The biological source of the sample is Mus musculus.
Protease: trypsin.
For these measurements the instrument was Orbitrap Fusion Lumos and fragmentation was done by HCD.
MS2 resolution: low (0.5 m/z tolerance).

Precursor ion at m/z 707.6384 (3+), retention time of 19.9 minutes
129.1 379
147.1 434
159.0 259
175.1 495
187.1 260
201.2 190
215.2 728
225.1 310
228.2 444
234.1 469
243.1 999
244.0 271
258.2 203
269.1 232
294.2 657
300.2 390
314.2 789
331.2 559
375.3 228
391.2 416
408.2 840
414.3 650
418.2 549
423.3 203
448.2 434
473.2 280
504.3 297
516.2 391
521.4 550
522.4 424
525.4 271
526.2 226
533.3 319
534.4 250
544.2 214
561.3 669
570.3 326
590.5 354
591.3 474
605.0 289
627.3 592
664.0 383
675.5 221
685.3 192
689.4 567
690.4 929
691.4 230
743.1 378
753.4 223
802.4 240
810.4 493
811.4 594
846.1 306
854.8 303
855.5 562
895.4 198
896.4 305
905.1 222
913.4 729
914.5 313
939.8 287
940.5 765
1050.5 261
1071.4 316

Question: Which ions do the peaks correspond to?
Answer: 147.1 y1 +K, 234.1 y2 +S, 331.2 y3 +P, 418.2 y4 +S, 533.3 y5 +D, 753.4 y7 +YG, 810.4 y8 +G, 913.4 y9 +C, 1050.5 y10 +H, 591.3 y11^2 +M, 743.1 y14^2 +TSD, 811.4 y15^2 +H, 854.8 y16^2 +S, 570.3 y16^3, 939.8 y18^2 +AV, 243.1 b2 +LE, 314.2 b3 +A, 1071.4 b10, 605.0 b11^2 +H, 685.3 b13^2 +CG, 802.4 y15-H2O^2, 225.1 b2-H2O, 215.2 a2, 895.4 y17-H2O^2 or y9-H2O, 914.5 y9 isotope

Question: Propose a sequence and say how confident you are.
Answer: LEAVSHTSDMHCGYGDSPSK [0.99]

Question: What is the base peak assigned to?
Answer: m/z 243.1, ion b2, the first 2 residues (LE), charge 1+.

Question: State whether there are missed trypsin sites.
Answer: The peptide contains none.